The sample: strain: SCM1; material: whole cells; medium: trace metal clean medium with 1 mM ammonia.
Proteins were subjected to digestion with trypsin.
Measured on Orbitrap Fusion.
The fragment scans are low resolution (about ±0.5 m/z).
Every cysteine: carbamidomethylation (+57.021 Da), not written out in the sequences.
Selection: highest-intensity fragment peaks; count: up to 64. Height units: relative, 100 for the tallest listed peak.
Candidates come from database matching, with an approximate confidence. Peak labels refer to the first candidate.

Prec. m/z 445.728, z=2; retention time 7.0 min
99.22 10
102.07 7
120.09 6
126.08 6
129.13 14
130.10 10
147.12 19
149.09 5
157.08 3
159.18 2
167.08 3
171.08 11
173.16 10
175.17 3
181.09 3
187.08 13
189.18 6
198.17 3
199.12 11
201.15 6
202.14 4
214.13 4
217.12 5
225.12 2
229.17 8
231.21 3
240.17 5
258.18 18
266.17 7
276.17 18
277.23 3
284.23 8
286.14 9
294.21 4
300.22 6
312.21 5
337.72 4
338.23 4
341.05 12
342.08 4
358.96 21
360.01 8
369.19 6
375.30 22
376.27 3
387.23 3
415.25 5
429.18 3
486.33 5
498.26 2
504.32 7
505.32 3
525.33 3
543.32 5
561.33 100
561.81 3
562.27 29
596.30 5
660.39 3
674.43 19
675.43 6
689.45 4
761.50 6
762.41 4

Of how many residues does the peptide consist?
8 residues in total.

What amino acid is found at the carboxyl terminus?
The residue is lysine (K).

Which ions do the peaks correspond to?
147.12 = y1 +K | 276.17 = y2 +E | 375.30 = y3 +V | 504.32 = y4 +E | 561.33 = y5 +G | 674.43 = y6 +I | 761.50 = y7 +S | 217.12 = b2 +ES | 387.23 = b4 +IG | 129.13 = y1-H2O | 258.18 = y2-H2O | 486.33 = y4-H2O | 543.32 = y5-H2O | 199.12 = b2-H2O | 312.21 = b3-H2O | 369.19 = b4-H2O | 498.26 = b5-H2O | 102.07 = a1 | 189.18 = a2 | 376.27 = y3 13C | 505.32 = y4 13C | 675.43 = y6 13C

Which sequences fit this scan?
ESIGEVEK
How sure: 99%
Competing matches: none